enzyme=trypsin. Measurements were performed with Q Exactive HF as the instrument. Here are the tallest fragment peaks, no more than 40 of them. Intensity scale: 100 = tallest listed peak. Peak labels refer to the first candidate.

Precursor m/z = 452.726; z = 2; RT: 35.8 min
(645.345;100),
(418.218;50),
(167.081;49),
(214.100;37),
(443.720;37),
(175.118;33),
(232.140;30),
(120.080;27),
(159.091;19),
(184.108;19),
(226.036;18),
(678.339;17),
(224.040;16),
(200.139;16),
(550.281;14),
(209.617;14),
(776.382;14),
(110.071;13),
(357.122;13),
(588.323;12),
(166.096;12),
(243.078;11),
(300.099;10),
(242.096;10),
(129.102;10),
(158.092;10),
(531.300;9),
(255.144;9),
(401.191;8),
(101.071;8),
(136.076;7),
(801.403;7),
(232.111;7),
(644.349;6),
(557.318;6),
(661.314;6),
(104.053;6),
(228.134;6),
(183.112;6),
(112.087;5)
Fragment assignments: y6 = 645.345 | y3 = 418.218 | parent-H2O++ = 443.720 | y1 = 175.118 | y2 = 232.140 | Imm-W = 159.091 | y7 = 776.382 | b4-NH3 = 357.122 | y5 = 588.323 | b2-NH3 = 243.078 | b3-NH3 = 300.099 | b2-H2O = 242.096 | y1-NH3 = 158.092 | y4 = 531.300 | y3-NH3 = 401.191 | a1 = 101.071 | a2 = 232.111 | Imm-M = 104.053 | GGL internal = 228.134 | Imm-R-NH3 = 112.087
Rank 1: QMGGLWGR (confident, 99%)
PTMs: none; Monoisotopic mass: 903.4385 Da; Backbone bonds with an ion: 7 of 7; Precursor neutral mass: 903.437 Da; Order not fixed by the main ion series: none